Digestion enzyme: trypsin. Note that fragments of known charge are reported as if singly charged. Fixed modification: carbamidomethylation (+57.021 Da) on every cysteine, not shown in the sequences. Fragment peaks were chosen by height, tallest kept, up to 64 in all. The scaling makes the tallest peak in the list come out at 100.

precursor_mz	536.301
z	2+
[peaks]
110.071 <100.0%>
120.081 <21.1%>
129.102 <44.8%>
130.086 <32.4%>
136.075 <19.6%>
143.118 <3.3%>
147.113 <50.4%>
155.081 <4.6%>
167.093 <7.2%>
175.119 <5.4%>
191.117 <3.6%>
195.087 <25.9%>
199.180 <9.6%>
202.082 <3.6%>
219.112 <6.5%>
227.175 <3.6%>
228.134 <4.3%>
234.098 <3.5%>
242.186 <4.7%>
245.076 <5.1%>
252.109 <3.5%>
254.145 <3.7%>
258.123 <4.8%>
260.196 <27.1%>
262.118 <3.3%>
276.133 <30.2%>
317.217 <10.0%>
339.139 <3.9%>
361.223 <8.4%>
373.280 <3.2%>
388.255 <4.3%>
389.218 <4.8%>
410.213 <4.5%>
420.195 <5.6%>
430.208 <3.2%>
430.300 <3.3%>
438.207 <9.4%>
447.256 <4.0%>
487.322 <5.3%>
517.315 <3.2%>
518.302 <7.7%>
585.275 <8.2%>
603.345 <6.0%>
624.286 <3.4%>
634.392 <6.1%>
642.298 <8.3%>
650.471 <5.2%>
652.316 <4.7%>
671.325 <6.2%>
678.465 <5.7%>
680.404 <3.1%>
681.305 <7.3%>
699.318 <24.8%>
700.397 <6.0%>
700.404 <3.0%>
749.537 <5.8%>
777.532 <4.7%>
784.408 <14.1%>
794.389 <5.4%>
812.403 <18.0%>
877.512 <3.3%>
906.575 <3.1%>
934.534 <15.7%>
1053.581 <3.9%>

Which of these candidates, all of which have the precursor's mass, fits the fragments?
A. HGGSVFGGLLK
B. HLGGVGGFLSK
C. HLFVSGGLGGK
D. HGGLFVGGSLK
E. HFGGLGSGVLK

Option A: HGGSVFGGLLK.

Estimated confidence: 99%
Peak assignments:
- Imm-H, 110.071
- Imm-F, 120.081
- y1-H2O, 129.102
- y1-NH3, 130.086
- y1, 147.113
- a2, 167.093
- b2, 195.087
- int. LL-CO, 199.180
- int. GGS, 202.082
- int. LL, 227.175
- int. GGL, 228.134
- b3-H2O, 234.098
- y2-H2O, 242.186
- b3, 252.109
- y2, 260.196
- int. FGG, 262.118
- b4, 339.139
- y3, 373.280
- a5, 410.213
- b5-H2O, 420.195
- y4, 430.300
- b5, 438.207
- y5, 487.322
- b6, 585.275
- b7-H2O, 624.286
- y6, 634.392
- b7, 642.298
- a8, 671.325
- b8-H2O, 681.305
- b8, 699.318
- a9, 784.408
- b9-H2O, 794.389
- b9, 812.403
- y9, 877.512
- y10, 934.534